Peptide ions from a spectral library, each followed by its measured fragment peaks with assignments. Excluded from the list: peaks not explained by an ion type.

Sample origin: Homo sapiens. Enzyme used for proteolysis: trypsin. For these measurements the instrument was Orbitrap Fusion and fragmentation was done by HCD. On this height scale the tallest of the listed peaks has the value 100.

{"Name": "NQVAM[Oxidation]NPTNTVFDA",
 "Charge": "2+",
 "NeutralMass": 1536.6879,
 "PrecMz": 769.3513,
 "msms": [[120.081,95,"imm(F)"],[187.071,10,"y2-H2O"],[205.082,42,"y2"],[226.082,24,"b2-NH3"],[243.109,100,"b2"],[295.140,7,"int(NPT-H2O)"],[313.150,8,"int(NPT)"],[325.150,9,"b3-NH3"],[342.177,64,"b3"],[352.150,55,"y3"],[362.171,8,"int(VFD)"],[396.188,24,"b4-NH3"],[413.215,24,"b4"],[414.195,12,"int(PTNT)"],[432.191,10,"int(VAM[Oxidation]N)"],[513.268,9,"int(PTNTV)"],[543.224,9,"b5-NH3"],[560.250,36,"b5"],[610.294,8,"b6-CH4SO"],[657.263,22,"b6-NH3"],[674.292,44,"b6"],[855.371,9,"b8-NH3"],[864.409,12,"y8"],[872.392,17,"b8"],[986.436,11,"b9"],[1069.468,28,"b10-H2O"],[1087.476,24,"b10"],[1168.540,8,"b11-H2O"],[1186.552,8,"b11"]]}
Reliability: 0.99